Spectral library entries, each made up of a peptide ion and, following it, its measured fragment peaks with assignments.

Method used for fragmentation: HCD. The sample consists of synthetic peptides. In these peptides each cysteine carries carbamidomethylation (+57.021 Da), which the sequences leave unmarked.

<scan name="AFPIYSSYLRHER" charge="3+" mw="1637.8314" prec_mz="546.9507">
<ms2>
<Peak mz="110.070" intensity="55" label="H immonium"/>
<Peak mz="120.081" intensity="387" label="F immonium"/>
<Peak mz="129.102" intensity="317"/>
<Peak mz="130.085" intensity="44"/>
<Peak mz="136.076" intensity="118" label="Y immonium"/>
<Peak mz="147.112" intensity="83"/>
<Peak mz="156.076" intensity="64"/>
<Peak mz="158.092" intensity="23" label="y1-NH3"/>
<Peak mz="169.096" intensity="36"/>
<Peak mz="171.112" intensity="27"/>
<Peak mz="173.128" intensity="29"/>
<Peak mz="175.119" intensity="234" label="y1"/>
<Peak mz="183.131" intensity="25"/>
<Peak mz="183.149" intensity="399" label="int PI-CO"/>
<Peak mz="185.128" intensity="33"/>
<Peak mz="191.118" intensity="303" label="a2"/>
<Peak mz="199.107" intensity="28"/>
<Peak mz="201.123" intensity="39"/>
<Peak mz="207.112" intensity="26"/>
<Peak mz="211.144" intensity="134" label="int PI"/>
<Peak mz="219.112" intensity="62" label="b2"/>
<Peak mz="223.107" intensity="37"/>
<Peak mz="228.133" intensity="32"/>
<Peak mz="240.133" intensity="52"/>
<Peak mz="242.186" intensity="24"/>
<Peak mz="243.108" intensity="41"/>
<Peak mz="249.159" intensity="25"/>
<Peak mz="260.196" intensity="46"/>
<Peak mz="270.144" intensity="48"/>
<Peak mz="304.162" intensity="23" label="y2"/>
<Peak mz="347.229" intensity="60"/>
<Peak mz="374.204" intensity="24" label="int PIY"/>
<Peak mz="416.250" intensity="25"/>
<Peak mz="441.219" intensity="49" label="y3"/>
<Peak mz="474.251" intensity="52" label="y11 3+"/>
<Peak mz="474.585" intensity="53" label="y11 3+ M+1"/>
<Peak mz="480.757" intensity="35" label="y7 2+"/>
<Peak mz="488.256" intensity="27"/>
<Peak mz="515.758" intensity="28" label="y8-NH3 2+"/>
<Peak mz="524.271" intensity="141" label="y8 2+"/>
<Peak mz="529.320" intensity="26"/>
<Peak mz="538.277" intensity="26"/>
<Peak mz="596.800" intensity="38" label="y9-H2O 2+"/>
<Peak mz="597.298" intensity="85"/>
<Peak mz="597.787" intensity="31"/>
<Peak mz="605.802" intensity="999" label="y9 2+"/>
<Peak mz="654.341" intensity="37"/>
<Peak mz="662.342" intensity="457" label="y10 2+"/>
<Peak mz="693.367" intensity="29"/>
<Peak mz="701.867" intensity="30" label="y11-H2O 2+"/>
<Peak mz="702.361" intensity="68" label="y11-NH3 2+"/>
<Peak mz="702.852" intensity="41"/>
<Peak mz="710.869" intensity="523" label="y11 2+"/>
<Peak mz="717.314" intensity="23"/>
<Peak mz="753.463" intensity="177"/>
<Peak mz="812.464" intensity="26"/>
<Peak mz="890.466" intensity="24"/>
<Peak mz="895.530" intensity="39"/>
<Peak mz="1030.504" intensity="72" label="y8-NH3"/>
<Peak mz="1036.484" intensity="46"/>
<Peak mz="1193.575" intensity="58" label="y9-NH3"/>
<Peak mz="1211.605" intensity="34"/>
<Peak mz="1247.622" intensity="28"/>
<Peak mz="1432.978" intensity="23"/>
</ms2>
</scan>
Conf.: confident, 99%